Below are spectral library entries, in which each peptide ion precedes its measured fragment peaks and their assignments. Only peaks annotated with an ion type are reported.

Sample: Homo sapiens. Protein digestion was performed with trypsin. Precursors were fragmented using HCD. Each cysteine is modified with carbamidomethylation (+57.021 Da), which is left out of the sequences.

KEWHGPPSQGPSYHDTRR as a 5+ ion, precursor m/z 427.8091
101.071: 32 = imm. Q | 102.055: 10 = imm. E | 110.071: 54 = imm. H | 112.087: 9 = imm. R-NH3 | 136.075: 22 = imm. Y | 157.108: 6 = y1-H2O | 175.119: 56 = y1 | 216.637: 100 = y3^2 | 240.133: 9 = b2-H2O | 319.656: 11 = b5^2
333.675: 13 = y5-H2O^2 | 334.167: 7 = y5-NH3^2 | 342.679: 20 = y5^2 | 344.504: 32 = y8^3 | 359.669: 10 = b6-NH3^2 | 368.181: 34 = b6^2 | 416.708: 15 = b7^2 | 424.211: 24 = y6^2 | 432.265: 10 = y3 | 451.219: 39 = b8-H2O^2
458.719: 7 = y7-H2O^2 | 460.224: 31 = b8^2 | 467.727: 84 = y7^2 | 507.243: 11 = y8-H2O^2 | 516.253: 75 = y8^2 | 535.760: 8 = y9-H2O^2 | 536.259: 10 = y9-H2O^2 13C | 544.764: 61 = y9^2 | 552.764: 9 = b10^2 | 581.282: 11 = b4
600.239: 7 = int. PSYHD | 600.281: 12 = y10-NH3^2 | 638.301: 12 = b5
How sure: 99%

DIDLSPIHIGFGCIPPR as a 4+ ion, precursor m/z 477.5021
110.072: 20 = imm. H | 120.081: 30 = imm. F | 133.043: 8 = imm. C(cam) | 158.092: 5 = y1-NH3 | 175.119: 28 = y1 | 185.094: 2 = int. SP | 185.116: 8 = y3^2 | 201.124: 100 = a2 | 223.155: 2 = int. IH-CO | 229.119: 25 = b2
251.150: 7 = int. IH | 255.146: 4 = y2-NH3 | 272.173: 10 = y2 | 316.149: 2 = a3 | 344.146: 16 = b3 | 348.203: 4 = int. PIH | 351.214: 5 = y3-H2O | 352.200: 5 = y3-NH3 | 369.225: 66 = y3 | 435.234: 6 = int. SPIH
461.287: 2 = int. PIHI | 482.305: 2 = y4 | 518.306: 1 = int. PIHIG | 577.302: 2 = y10^2 | 903.453: 10 = y8 | 1016.526: 4 = y9 | 1017.532: 4 = y9 13C | 1153.587: 2 = y10
How sure: 99%

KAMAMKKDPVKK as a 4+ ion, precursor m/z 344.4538
101.107: 3 = a1 | 104.053: 13 = imm. M | 129.102: 100 = y1-H2O | 130.086: 12 = y1-NH3 | 147.112: 16 = y1 | 183.112: 8 = b2-NH3 | 200.138: 2 = b2 | 227.653: 3 = y4-NH3^2 | 236.167: 45 = y4^2 | 257.196: 7 = y2-H2O
258.180: 3 = y2-NH3 | 274.121: 3 = int. AMA | 275.207: 16 = y2 | 314.152: 6 = b3-NH3 | 325.222: 4 = int. PVK | 331.179: 2 = b3 | 340.196: 3 = parent-NH3^4 | 340.448: 3 = parent-NH3^4 13C | 349.215: 1 = y6-NH3^2 | 356.265: 3 = y3-H2O
357.728: 2 = y6^2 | 372.222: 4 = int. KKD | 374.275: 11 = y3 | 385.189: 9 = b4-NH3 | 386.714: 2 = b7-NH3^2 | 402.216: 3 = b4 | 413.262: 3 = y7-NH3^2 | 421.775: 3 = y7^2 | 444.226: 10 = b8-NH3^2 | 452.741: 3 = b8^2
453.318: 1 = y4-H2O | 471.327: 13 = y4 | 487.296: 1 = y8^2 | 503.263: 2 = int. MKKD | 513.810: 1 = y9-H2O^2 | 522.814: 8 = y9^2 | 533.255: 1 = b5 | 568.345: 2 = y5-H2O | 586.355: 2 = y5 | 588.333: 2 = y10^2
643.341: 1 = b6-H2O | 661.349: 2 = b6 | 714.448: 3 = y6
How sure: 99%